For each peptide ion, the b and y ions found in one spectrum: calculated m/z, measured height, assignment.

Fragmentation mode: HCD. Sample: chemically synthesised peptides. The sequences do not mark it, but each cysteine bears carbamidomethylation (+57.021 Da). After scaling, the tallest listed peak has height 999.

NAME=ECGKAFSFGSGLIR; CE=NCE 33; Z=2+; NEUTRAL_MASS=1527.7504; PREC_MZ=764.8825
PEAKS
175.12 | 191 [y1] / 288.20 | 38 [y2] /
290.08 | 165 [b2] / 347.10 | 47 [b3] /
401.29 | 11 [y3] / 458.31 | 53 [y4] /
475.20 | 40 [b4] / 545.34 | 48 [y5] /
546.23 | 165 [b5] / 591.84 | 99 [y11++] /
602.36 | 285 [y6] / 620.35 | 99 [y12++] /
693.30 | 54 [b6] / 700.36 | 146 [y13++] /
749.43 | 297 [y7] / 780.33 | 16 [b7] /
836.46 | 713 [y8] / 927.40 | 6 [b8] /
983.53 | 859 [y9] / 1054.57 | 999 [y10] /
1182.66 | 56 [y11] / 1239.68 | 204 [y12] /
1241.56 | 4 [b12] / 1399.72 | 5 [y13]
END

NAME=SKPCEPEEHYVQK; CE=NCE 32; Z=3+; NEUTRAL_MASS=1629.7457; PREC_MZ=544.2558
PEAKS
147.11 | 223 [y1] / 216.13 | 393 [b2] /
275.17 | 135 [y2] / 374.24 | 83 [y3] /
473.22 | 185 [b4] / 515.25 | 159 [y8++] /
537.30 | 86 [y4] / 579.77 | 74 [y9++] /
629.26 | 73 [b10++] / 659.79 | 96 [y10++] /
699.31 | 107 [b6] / 708.32 | 999 [y11++] /
1029.50 | 361 [y8] / 1158.54 | 148 [y9]
END

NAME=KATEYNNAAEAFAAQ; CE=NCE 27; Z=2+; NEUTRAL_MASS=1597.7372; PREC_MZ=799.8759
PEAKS
147.08 | 171 [y1] / 200.14 | 31 [b2] /
218.11 | 166 [y2] / 289.15 | 71 [y3] /
301.19 | 17 [b3] / 411.19 | 12 [b7++] /
430.23 | 37 [b4] / 436.22 | 42 [y4] /
446.71 | 67 [b8++] / 482.23 | 111 [b9++] /
507.26 | 14 [y5] / 546.75 | 608 [b10++] /
582.27 | 999 [b11++] / 593.29 | 46 [b5] /
636.30 | 14 [y6] / 655.80 | 381 [b12++] /
691.32 | 315 [b13++] / 707.34 | 26 [y7] /
726.84 | 69 [b14++] / 778.37 | 6 [y8] /
821.38 | 30 [b7] / 892.42 | 95 [y9] /
963.45 | 113 [b9] / 1092.50 | 165 [b10] /
1163.53 | 526 [b11] / 1310.60 | 163 [b12] /
1381.64 | 125 [b13] / 1452.68 | 48 [b14]
END

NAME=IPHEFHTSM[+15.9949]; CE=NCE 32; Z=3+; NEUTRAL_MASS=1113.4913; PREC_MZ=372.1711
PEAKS
166.05 | 999 [y1] / 211.14 | 194 [b2] /
253.09 | 740 [y2] / 348.20 | 90 [b3] /
354.13 | 199 [y3] / 381.19 | 170 [b6++] /
431.71 | 58 [b7++] / 452.68 | 860 [y7++] /
491.19 | 217 [y4] / 501.21 | 304 [y8++] /
638.26 | 139 [y5] / 761.37 | 38 [b6] /
767.30 | 254 [y6] / 904.36 | 125 [y7]
END

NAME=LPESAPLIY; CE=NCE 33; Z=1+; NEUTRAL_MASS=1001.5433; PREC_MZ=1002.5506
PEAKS
211.14 | 999 [b2] / 295.17 | 381 [y2] /
340.19 | 177 [b3] / 408.25 | 58 [y3] /
427.22 | 151 [b4] / 498.26 | 434 [b5] /
505.30 | 625 [y4] / 576.34 | 44 [y5] /
595.31 | 277 [b6] / 663.37 | 23 [y6] /
708.39 | 365 [b7] / 821.48 | 103 [b8] /
889.47 | 38 [y8]
END

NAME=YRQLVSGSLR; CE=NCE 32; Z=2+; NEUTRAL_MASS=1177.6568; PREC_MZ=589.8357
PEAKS
175.12 | 857 [y1] / 288.20 | 46 [y2] /
320.17 | 424 [b2] / 375.24 | 33 [y3] /
430.25 | 18 [y8++] / 432.26 | 125 [y4] /
446.24 | 35 [b8++] / 448.23 | 77 [b3] /
508.30 | 122 [y9++] / 519.29 | 565 [y5] /
561.31 | 140 [b4] / 618.36 | 579 [y6] /
660.38 | 311 [b5] / 731.44 | 449 [y7] /
747.41 | 120 [b6] / 804.44 | 135 [b7] /
859.50 | 999 [y8] / 891.47 | 352 [b8] /
1004.55 | 351 [b9]
END

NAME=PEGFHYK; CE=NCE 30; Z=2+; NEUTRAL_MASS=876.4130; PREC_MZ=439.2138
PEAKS
147.11 | 860 [y1] / 227.10 | 359 [b2] /
284.12 | 145 [b3] / 284.63 | 129 [b5++] /
310.18 | 356 [y2] / 447.24 | 284 [y3] /
568.25 | 291 [b5] / 651.32 | 747 [y5] /
731.31 | 196 [b6] / 780.37 | 999 [y6]
END

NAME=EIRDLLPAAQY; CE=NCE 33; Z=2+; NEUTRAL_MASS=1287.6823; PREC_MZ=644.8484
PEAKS
182.08 | 109 [y1] / 243.13 | 3 [b2] /
310.14 | 90 [y2] / 314.18 | 3 [b5++] /
370.72 | 32 [b6++] / 381.18 | 25 [y3] /
399.24 | 24 [b3] / 419.25 | 162 [b7++] /
452.21 | 6 [y4] / 454.76 | 62 [b8++] /
490.28 | 48 [b9++] / 514.26 | 61 [b4] /
549.27 | 175 [y5] / 627.35 | 148 [b5] /
662.35 | 10 [y6] / 740.43 | 999 [b6] /
837.48 | 20 [b7] / 908.52 | 359 [b8] /
979.56 | 443 [b9] / 1046.56 | 9 [y9] /
1107.62 | 81 [b10]
END

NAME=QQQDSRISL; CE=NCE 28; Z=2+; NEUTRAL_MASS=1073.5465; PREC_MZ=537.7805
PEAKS
132.10 | 225 [y1] / 219.13 | 469 [y2] /
257.12 | 223 [b2] / 332.22 | 46 [y3] /
372.18 | 24 [b6++] / 385.18 | 34 [b3] /
409.72 | 152 [y7++] / 428.72 | 20 [b7++] /
472.23 | 210 [b8++] / 473.75 | 28 [y8++] /
488.32 | 143 [y4] / 500.21 | 20 [b4] /
575.35 | 664 [y5] / 690.38 | 750 [y6] /
743.34 | 30 [b6] / 818.44 | 999 [y7] /
856.43 | 29 [b7] / 943.46 | 12 [b8] /
946.50 | 66 [y8]
END

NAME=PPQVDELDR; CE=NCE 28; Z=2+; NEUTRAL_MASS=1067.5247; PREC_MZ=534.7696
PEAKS
175.12 | 168 [y1] / 195.11 | 38 [b2] /
290.15 | 22 [y2] / 323.17 | 40 [b3] /
403.23 | 48 [y3] / 422.24 | 15 [b4] /
437.72 | 35 [y7++] / 486.24 | 999 [y8++] /
532.27 | 100 [y4] / 537.27 | 81 [b5] /
647.30 | 99 [y5] / 666.31 | 37 [b6] /
746.37 | 126 [y6] / 874.43 | 105 [y7] /
894.42 | 113 [b8] / 971.48 | 185 [y8]
END

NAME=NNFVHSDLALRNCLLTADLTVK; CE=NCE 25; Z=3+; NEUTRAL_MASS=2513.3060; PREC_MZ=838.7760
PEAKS
147.11 | 281 [y1] / 229.09 | 607 [b2] /
246.18 | 241 [y2] / 347.23 | 137 [y3] /
376.16 | 947 [b3] / 460.31 | 170 [y4] /
475.23 | 200 [b4] / 612.29 | 177 [b5] /
814.35 | 209 [b7] / 850.99 | 331 [y15++] /
908.50 | 182 [y16++] / 952.02 | 770 [y17++] /
1028.01 | 639 [b18++] / 1070.08 | 999 [y19++] /
1084.55 | 243 [b19++] / 1135.07 | 232 [b20++] /
1143.62 | 222 [y20++] / 1184.61 | 182 [b21++]
END

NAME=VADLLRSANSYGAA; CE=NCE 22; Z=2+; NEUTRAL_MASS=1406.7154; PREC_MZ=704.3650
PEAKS
161.09 | 184 [y2] / 171.11 | 92 [b2] /
218.11 | 301 [y3] / 286.14 | 108 [b3] /
381.18 | 201 [y4] / 399.22 | 86 [b4] /
468.21 | 116 [y5] / 470.76 | 25 [b9++] /
512.31 | 72 [b5] / 514.28 | 110 [b10++] /
582.25 | 69 [y6] / 595.81 | 122 [b11++] /
619.31 | 22 [y12++] / 624.32 | 999 [b12++] /
653.29 | 19 [y7] / 654.83 | 24 [y13++] /
659.84 | 825 [b13++] / 668.41 | 155 [b6] /
740.32 | 64 [y8] / 755.44 | 35 [b7] /
826.48 | 168 [b8] / 896.42 | 117 [y9] /
940.52 | 172 [b9] / 1009.51 | 102 [y10] /
1027.55 | 243 [b10] / 1122.59 | 21 [y11] /
1190.62 | 324 [b11] / 1237.62 | 55 [y12] /
1247.64 | 159 [b12] / 1318.68 | 9 [b13]
END